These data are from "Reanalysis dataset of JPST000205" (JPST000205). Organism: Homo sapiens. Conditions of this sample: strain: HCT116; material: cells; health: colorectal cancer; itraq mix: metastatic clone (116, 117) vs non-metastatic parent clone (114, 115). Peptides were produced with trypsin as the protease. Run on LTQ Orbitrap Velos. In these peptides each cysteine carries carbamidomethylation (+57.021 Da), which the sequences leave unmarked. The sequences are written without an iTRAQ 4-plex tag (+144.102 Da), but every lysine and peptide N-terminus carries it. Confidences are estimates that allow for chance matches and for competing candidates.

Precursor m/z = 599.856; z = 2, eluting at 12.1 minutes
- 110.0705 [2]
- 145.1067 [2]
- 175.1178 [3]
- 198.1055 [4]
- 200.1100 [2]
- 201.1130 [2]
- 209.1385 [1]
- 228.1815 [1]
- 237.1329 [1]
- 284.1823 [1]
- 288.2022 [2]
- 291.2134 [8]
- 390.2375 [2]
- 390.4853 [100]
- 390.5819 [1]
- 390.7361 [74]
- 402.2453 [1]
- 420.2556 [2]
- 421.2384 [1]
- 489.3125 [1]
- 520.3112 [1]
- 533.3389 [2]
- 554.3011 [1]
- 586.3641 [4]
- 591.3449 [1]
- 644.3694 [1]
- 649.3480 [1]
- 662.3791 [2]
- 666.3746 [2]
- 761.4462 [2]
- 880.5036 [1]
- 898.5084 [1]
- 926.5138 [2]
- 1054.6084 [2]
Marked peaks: y1 +K = 291.2134 | y2 +E = 420.2556 | y3 +L = 533.3389 | y4 +E = 662.3791 | y5 +V = 761.4462 | y6 +H = 898.5084 | b4 = 666.3746 | b5(2+) +L = 390.2375 | y2-18 = 402.2453 | y4-18 = 644.3694 | y6-18 = 880.5036 | b2-17 = 421.2384 | b3-17 = 520.3112 | b4-17 = 649.3480 | precursor-17(2+) = 591.3449 | imm H = 110.0705 | intact tag = 145.1067
Hits:
1) RHVELEK 90%
Mods: only the fixed ones | Matched intensity: 15% | Backbone bonds with an ion: 6 of 6 | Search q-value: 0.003 | From protein: Cytoplasmic 60S subunit biogenesis factor ZNF622 (ZNF622, Q969S3) | Location: 90-96 | Measured neutral mass: 1197.697 Da | Stretches of unproven order: none